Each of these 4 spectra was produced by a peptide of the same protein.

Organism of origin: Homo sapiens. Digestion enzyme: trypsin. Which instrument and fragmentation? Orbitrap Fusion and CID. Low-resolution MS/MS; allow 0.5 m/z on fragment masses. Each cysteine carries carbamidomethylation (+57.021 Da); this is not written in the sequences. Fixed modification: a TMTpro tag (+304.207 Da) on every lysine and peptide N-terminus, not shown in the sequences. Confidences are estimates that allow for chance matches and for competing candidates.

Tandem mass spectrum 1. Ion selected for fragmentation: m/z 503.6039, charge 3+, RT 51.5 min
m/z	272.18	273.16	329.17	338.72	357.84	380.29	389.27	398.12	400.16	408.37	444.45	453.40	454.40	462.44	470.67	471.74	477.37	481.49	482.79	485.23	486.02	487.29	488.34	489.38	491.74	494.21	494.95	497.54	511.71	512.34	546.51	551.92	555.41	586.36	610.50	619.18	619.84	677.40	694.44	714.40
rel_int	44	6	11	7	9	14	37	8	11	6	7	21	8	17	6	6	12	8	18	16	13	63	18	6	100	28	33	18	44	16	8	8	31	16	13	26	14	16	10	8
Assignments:
272.18 y2
357.84 y6^2
389.27 b5-18^2
400.16 y3
408.37 y7^2
453.40 b6-18^2
462.44 b6^2
487.29 y4
511.71 b7^2
546.51 b8-18^2
555.41 b8^2
586.36 y5
610.50 b9-18^2
677.40 b4-17
694.44 b4
714.40 y6
Possible peptides:
- SNSTTQVSQPR - 0.99

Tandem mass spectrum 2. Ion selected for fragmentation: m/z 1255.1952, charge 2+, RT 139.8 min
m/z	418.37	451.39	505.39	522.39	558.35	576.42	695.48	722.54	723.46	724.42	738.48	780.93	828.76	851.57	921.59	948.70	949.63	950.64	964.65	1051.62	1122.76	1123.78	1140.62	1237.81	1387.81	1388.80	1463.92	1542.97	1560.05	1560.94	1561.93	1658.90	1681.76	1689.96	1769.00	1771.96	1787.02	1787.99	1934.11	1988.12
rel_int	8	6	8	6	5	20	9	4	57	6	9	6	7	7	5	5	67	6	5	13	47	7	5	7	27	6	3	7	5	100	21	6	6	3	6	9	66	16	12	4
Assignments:
418.37 b1
451.39 y1
505.39 b2
522.39 y2
558.35 b3-18
576.42 b3
695.48 a4
723.46 b4
724.42 b4 M+1
738.48 y4
780.93 y12^2
851.57 y5
921.59 a6
949.63 b6
950.64 b6 M+1
964.65 y6
1122.76 y8
1123.78 y8 M+1
1237.81 y9
1387.81 b10
1388.80 b10 M+1
1463.92 y11
1542.97 y12-18
1560.94 y12
1561.93 y12 M+1
1658.90 b13
1689.96 y13
1769.00 y14-18
1771.96 b14
1787.02 y14
1787.99 y14 M+1
1934.11 y15
Possible peptides:
- LSAFPEPPEDGTLLSEAK - 0.99

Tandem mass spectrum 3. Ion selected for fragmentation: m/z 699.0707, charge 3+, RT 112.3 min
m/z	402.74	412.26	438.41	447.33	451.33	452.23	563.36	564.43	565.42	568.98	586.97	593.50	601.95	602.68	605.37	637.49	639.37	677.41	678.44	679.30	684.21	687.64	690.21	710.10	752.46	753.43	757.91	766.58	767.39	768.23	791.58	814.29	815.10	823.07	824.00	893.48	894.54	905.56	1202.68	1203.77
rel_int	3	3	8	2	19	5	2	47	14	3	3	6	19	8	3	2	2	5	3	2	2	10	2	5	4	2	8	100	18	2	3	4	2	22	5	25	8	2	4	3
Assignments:
451.33 y1
452.23 y1 M+1
564.43 y2
565.42 y2 M+1
586.97 b9-18^2
601.95 y8^2
637.49 y9^2
677.41 y3
687.64 y10^2
710.10 b11^2
766.58 b12^2
791.58 y4
823.07 b13^2
893.48 b6
894.54 b6 M+1
905.56 y5
1202.68 y8
1203.77 y8 M+1
Possible peptides:
- SSNQTAPSLNNIIK - 0.99

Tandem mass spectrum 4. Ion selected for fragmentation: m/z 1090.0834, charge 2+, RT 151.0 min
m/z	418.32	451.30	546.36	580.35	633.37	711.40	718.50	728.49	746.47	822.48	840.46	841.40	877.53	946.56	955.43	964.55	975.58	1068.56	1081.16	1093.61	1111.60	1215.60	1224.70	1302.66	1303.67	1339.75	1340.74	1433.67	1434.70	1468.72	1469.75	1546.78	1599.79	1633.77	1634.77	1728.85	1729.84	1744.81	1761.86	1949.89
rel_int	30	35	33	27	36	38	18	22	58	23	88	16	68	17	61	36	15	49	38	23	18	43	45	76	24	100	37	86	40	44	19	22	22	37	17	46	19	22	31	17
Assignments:
418.32 b1
451.30 y1
546.36 b2
580.35 y2
633.37 b3
711.40 y3
718.50 a4
728.49 b4-18
746.47 b4
822.48 y4-18
840.46 y4
841.40 y4 M+1
877.53 b5
946.56 b6-18
955.43 y5
964.55 b6
1068.56 y6
1081.16 prec-18^2
1093.61 b7-18
1111.60 b7
1215.60 y7
1224.70 b8
1302.66 y8
1303.67 y8 M+1
1339.75 b9
1340.74 b9 M+1
1433.67 y9
1434.70 y9 M+1
1468.72 b10
1469.75 b10 M+1
1546.78 y10
1599.79 b11
1633.77 y11
1634.77 y11 M+1
1728.85 b12
1729.84 b12 M+1
1744.81 y12-17
1761.86 y12
Possible peptides:
- LQSIMSFLDEMEK - 0.99

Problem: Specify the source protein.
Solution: Centrosomal protein of 131 kDa (CEP131, Q9UPN4).

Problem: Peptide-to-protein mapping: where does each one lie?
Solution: SNSTTQVSQPR (76-86), SSNQTAPSLNNIIK (201-214), LSAFPEPPEDGTLLSEAK (511-528), LQSIMSFLDEMEK (529-541).

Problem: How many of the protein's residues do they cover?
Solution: The coverage comes to 56 of 1083 residues, or 5%.